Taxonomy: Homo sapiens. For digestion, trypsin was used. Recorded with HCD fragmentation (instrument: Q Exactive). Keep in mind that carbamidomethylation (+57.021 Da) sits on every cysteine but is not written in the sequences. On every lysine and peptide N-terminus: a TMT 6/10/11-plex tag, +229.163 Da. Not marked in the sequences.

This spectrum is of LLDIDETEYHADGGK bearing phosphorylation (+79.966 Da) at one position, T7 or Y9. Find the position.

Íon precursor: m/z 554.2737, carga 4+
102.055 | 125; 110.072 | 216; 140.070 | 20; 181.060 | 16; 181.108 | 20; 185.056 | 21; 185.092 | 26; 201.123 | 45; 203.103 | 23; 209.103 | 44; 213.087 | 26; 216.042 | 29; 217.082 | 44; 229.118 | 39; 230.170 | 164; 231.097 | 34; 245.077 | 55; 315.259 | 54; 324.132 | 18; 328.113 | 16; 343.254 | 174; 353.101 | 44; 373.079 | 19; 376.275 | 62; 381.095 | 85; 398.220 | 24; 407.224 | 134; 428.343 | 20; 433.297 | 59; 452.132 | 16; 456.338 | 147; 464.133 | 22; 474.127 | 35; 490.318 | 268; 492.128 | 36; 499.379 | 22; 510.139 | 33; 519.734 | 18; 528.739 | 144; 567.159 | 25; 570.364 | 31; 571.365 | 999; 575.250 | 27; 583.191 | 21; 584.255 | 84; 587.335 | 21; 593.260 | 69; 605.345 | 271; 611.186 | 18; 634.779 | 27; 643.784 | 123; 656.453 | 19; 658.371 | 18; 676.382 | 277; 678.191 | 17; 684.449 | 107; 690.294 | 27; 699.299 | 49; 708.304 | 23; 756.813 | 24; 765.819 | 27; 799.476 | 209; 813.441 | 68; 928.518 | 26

Agreement with y(7)^2 at 528.739 and y(8)^2 at 593.260 is found for Y9 but not for T7. The modification lies on Y9, hence LLDIDETEY(ph)HADGGK.

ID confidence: near certain
Fragment ions:
| m/z | ion |
|---|---|
| 376.28 | y(1) +K |
| 433.30 | y(2) +G |
| 490.32 | y(3) +G |
| 605.35 | y(4) +D |
| 676.38 | y(5) +A |
| 813.44 | y(6) +H |
| 407.22 | y(6)^2 |
| 528.74 | y(7)^2 +Y(ph) |
| 593.26 | y(8)^2 +E |
| 643.78 | y(9)^2 +T |
| 708.30 | y(10)^2 +E |
| 765.82 | y(11)^2 +D |
| 343.25 | b(1) +L |
| 456.34 | b(2) +L |
| 571.37 | b(3) +D |
| 684.45 | b(4) +I |
| 799.48 | b(5) +D |
| 928.52 | b(6) +E |
| 587.34 | y(4)-H2O |
| 658.37 | y(5)-H2O |
| 398.22 | y(6)-H2O^2 |
| 519.73 | y(7)-H2O^2 |
| 584.26 | y(8)-H2O^2 |
| 634.78 | y(9)-H2O^2 |
| 699.30 | y(10)-H2O^2 |
| 756.81 | y(11)-H2O^2 |
| 315.26 | a(1) |
| 428.34 | a(2) |
| 656.45 | a(4) |
| 181.11 | internal-HA-CO |
| 201.12 | internal-LD-CO |
| 203.10 | internal-ET-CO |
| 209.10 | internal-HA |
| 213.09 | internal-ET-H2O |
| 217.08 | internal-DE-CO |
| 229.12 | internal-LD |
| 231.10 | internal-ET |
| 245.08 | internal-DE |
| 324.13 | internal-HAD |
| 353.10 | internal-Y(ph)H-CO |
| 373.08 | internal-EY(ph) |
| 381.10 | internal-Y(ph)H |
| 452.13 | internal-Y(ph)HA |
| 474.13 | internal-TEY(ph) |
| 492.13 | internal-EY(ph)H-H2O |
| 510.14 | internal-EY(ph)H |
| 567.16 | internal-Y(ph)HAD |
| 611.19 | internal-TEY(ph)H |
| 102.06 | imm E |
| 110.07 | imm H |
| 216.04 | imm Y(ph) |
| 230.17 | whole tag |